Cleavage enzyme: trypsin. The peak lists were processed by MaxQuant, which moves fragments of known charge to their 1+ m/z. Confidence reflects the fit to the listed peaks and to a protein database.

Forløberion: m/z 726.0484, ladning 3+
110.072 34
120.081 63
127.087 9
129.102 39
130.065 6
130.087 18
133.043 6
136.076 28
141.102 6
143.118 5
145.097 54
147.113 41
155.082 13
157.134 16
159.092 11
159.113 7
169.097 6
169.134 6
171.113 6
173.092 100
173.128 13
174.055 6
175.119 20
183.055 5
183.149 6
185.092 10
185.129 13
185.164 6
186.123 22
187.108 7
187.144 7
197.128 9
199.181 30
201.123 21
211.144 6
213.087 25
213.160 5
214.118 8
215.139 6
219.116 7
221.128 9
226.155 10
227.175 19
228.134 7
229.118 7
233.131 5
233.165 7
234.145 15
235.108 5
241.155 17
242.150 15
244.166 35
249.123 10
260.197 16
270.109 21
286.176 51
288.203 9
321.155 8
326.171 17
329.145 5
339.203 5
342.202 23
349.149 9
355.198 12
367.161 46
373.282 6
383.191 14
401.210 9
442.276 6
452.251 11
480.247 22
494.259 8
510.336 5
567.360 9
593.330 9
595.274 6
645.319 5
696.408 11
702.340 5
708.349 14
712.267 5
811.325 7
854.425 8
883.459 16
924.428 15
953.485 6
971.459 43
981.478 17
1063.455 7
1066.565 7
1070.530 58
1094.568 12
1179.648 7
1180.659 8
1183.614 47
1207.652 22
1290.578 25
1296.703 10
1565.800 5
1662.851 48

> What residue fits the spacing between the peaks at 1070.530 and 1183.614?
For a gap of 113.084, the match is leucine or isoleucine (L/I), with residue mass 113.084.

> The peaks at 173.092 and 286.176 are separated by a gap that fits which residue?
Observed difference: 113.084. Matching residue: leucine or isoleucine (L/I). Residue mass: 113.084.

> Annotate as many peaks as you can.
immonium H (110.072), y1-H2O (129.102), y1-NH3 (130.087), immonium C(cam) (133.043), a2 (145.097), y1 (147.113), b2-H2O (155.082), b2 (173.092), y3^2+ (187.144), y2 (260.197), int DPG (270.109), b3 (286.176), int LDP (326.171), int LLD (342.202), int DPGP (367.161), y3 (373.282), int LDPG (383.191), int PGPDI (480.247), y4 (510.336), y5 (567.360), b6-H2O (593.330), y6 (696.408), y8 (971.459), y9 (1070.530), y10 (1183.614), y11 (1296.703), y14 (1565.800), y15 (1662.851)

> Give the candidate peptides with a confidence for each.
TALLDPGPDIIVC[+57.0215]DEGHLLK (confidence 0.99)